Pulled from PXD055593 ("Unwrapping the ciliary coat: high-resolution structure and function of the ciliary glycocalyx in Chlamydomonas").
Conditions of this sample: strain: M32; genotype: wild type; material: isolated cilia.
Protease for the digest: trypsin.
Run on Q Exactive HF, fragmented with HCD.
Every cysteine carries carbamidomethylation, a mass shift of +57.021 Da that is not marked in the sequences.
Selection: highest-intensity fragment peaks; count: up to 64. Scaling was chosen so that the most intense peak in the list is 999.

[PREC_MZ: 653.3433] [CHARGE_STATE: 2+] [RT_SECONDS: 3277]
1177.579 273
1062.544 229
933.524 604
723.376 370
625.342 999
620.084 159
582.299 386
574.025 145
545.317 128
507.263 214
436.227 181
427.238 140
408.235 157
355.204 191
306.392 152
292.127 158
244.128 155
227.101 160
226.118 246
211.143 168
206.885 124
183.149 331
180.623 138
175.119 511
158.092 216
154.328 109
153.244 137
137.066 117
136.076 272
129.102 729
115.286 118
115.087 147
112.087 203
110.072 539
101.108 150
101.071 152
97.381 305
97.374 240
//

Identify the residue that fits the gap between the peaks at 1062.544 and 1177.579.
Between the peaks lies a gap of 115.035, matching aspartate (D), for which the residue mass is 115.027.

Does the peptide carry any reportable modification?
No, none to report.

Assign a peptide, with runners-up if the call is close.
KDEPIYQASVR - 0.99

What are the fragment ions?
175.119  y1
723.376  y6
1177.579  y10
136.076  imm. Y
226.118  b2-H2O
1062.544  y9
158.092  y1-NH3
112.087  imm. R-NH3
227.101  b2-NH3
244.128  b2
101.071  imm. Q
101.108  a1

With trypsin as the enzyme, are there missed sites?
Count: 1. Location: after K1.

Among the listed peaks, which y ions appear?
y1, y6, y9 and y10.

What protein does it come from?
Dynein, 78 kDa intermediate chain, flagellar outer arm (ODA9, Q39578), residues 394 to 404; it is shared, with other genes numbering 1.

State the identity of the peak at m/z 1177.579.
m/z 1177.579: y10, the last 10 residues (DEPIYQASVR), charge 1+.